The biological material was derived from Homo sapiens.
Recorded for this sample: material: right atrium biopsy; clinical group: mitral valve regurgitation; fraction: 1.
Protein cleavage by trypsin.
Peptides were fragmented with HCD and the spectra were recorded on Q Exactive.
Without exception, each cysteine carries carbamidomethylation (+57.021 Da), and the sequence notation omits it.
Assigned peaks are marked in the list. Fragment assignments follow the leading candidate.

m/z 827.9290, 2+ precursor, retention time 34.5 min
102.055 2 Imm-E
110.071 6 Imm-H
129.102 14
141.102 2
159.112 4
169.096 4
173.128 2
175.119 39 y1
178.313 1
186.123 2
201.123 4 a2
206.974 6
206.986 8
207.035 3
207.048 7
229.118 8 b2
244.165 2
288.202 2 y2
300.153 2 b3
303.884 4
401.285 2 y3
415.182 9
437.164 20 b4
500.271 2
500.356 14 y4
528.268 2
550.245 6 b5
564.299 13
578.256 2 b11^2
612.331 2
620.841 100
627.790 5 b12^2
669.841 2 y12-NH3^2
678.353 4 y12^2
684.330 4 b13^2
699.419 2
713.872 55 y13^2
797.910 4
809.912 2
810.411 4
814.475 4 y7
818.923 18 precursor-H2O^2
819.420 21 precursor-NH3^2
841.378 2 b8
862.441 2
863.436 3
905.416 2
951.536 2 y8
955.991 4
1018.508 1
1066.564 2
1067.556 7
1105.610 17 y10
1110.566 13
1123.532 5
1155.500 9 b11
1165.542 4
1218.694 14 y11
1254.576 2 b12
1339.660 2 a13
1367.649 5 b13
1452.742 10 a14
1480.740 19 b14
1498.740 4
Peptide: VEADIPGHGQEVLIR and a sodium ion in place of a proton (+21.982 Da), position not fixed by the fragments
Conf.: probable, 90%
Protein: Myoglobin (MB, P02144); Residues: 18-32; Species: Homo sapiens